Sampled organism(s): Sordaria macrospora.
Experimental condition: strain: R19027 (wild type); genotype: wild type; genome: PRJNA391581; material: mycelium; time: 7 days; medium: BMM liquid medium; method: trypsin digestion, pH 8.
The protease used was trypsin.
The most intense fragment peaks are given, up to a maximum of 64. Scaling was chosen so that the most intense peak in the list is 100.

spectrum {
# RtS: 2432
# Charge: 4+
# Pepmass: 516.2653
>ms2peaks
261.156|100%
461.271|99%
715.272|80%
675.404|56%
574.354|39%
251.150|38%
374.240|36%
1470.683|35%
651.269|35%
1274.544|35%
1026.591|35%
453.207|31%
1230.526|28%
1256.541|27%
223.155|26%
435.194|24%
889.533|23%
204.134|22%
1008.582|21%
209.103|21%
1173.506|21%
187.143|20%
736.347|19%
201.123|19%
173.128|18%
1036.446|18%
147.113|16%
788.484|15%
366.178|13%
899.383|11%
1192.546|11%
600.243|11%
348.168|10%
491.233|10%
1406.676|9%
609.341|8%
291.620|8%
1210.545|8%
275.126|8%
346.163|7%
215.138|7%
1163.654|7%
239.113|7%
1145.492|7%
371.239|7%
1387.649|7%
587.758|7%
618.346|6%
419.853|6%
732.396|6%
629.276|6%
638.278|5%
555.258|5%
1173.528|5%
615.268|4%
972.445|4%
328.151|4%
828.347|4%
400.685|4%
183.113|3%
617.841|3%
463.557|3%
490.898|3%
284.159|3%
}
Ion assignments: y3 261.156 | y5 461.271 | b6 715.272 | y7 675.404 | y6 574.354 | b2 251.150 | y4 374.240 | b13-H2O 1470.683 | b6-CH4SO 651.269 | b11 1274.544 | y10 1026.591 | b4 453.207 | b11-H2O 1256.541 | a2 223.155 | b4-H2O 435.194 | y9 889.533 | y2 204.134 | y10-H2O 1008.582 | int. AH 209.103 | b10 1173.506 | int. TL-CO 187.143 | int. LS 201.123 | int. LS-CO 173.128 | b9 1036.446 | y1 147.113 | y8 788.484 | b3 366.178 | b8 899.383 | b5 600.243 | b3-H2O 348.168 | y12-NH3^2 609.341 | b5-H2O^2 291.620 | int. HH 275.126 | int. AHH 346.163 | int. TL 215.138 | y11 1163.654 | int. HT 239.113 | b12 1387.649 | b9-CH4SO 972.445 | b7 828.347 | int. LS-H2O 183.113 | y12^2 617.841
Call: HLDSM(ox)DIAHHTLTLSIGGK (confidence 0.99)
Chemical formula: C88H144N26O29S; Theoretical neutral mass: 2061.0313 Da; Bonds covered: 17 of 18; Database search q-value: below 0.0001; From protein: Methyltransferase (SMACR_08783, A0A8S8ZKI3); Protein's organism: Sordaria macrospora; Stretches of unproven order: H1-L2